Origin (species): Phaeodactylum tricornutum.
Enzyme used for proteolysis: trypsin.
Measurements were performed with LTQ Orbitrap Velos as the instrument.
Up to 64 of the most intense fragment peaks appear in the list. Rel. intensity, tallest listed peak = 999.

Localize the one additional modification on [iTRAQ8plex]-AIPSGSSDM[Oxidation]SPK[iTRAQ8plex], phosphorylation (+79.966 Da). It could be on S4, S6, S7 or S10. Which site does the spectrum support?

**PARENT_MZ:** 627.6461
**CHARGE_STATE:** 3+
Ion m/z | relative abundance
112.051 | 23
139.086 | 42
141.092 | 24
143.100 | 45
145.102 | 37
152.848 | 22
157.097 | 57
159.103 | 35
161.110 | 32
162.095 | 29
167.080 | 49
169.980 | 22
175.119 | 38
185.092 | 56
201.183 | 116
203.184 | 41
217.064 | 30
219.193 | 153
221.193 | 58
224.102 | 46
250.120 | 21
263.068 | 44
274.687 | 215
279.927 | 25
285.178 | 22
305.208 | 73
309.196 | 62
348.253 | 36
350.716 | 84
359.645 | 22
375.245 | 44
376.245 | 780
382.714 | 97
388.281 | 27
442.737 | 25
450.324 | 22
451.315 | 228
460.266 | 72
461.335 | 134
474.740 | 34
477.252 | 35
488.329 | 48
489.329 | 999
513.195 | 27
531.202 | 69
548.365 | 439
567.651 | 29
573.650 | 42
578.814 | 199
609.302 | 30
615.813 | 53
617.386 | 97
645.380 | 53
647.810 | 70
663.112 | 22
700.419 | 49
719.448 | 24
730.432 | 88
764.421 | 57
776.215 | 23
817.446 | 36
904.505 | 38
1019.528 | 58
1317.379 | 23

The modification is located at S10, i.e. [iTRAQ8plex]-AIPSGSSDM[Oxidation]S[Phospho]PK[iTRAQ8plex]. Localization to S10 is in line with b7 at 904.505 and b8 at 1019.528; localization to S7 is not. The site that agrees with b7 at 904.505 and b8 at 1019.528 is S10 and not S6. On the basis of b5 at 730.432, b7 at 904.505 and b8 at 1019.528, the site that fits is S10, not S4.

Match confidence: confident, 99%
Explained peaks:
- 157.097: int PS-CO
- 167.080: int PS-H2O
- 185.092: int PS
- 263.068: int DM[Oxidation]
- 274.687: y2²⁺
- 305.208: whole tag
- 309.196: y3-H3PO4²⁺
- 348.253: a1
- 376.245: b1
- 382.714: y4-H3PO4²⁺
- 451.315: y1
- 461.335: a2
- 489.329: b2
- 531.202: int PSGSSD
- 548.365: y2
- 617.386: y3-H3PO4
- 647.810: y10-H3PO4²⁺
- 730.432: b5
- 764.421: y4-H3PO4
- 904.505: b7
- 1019.528: b8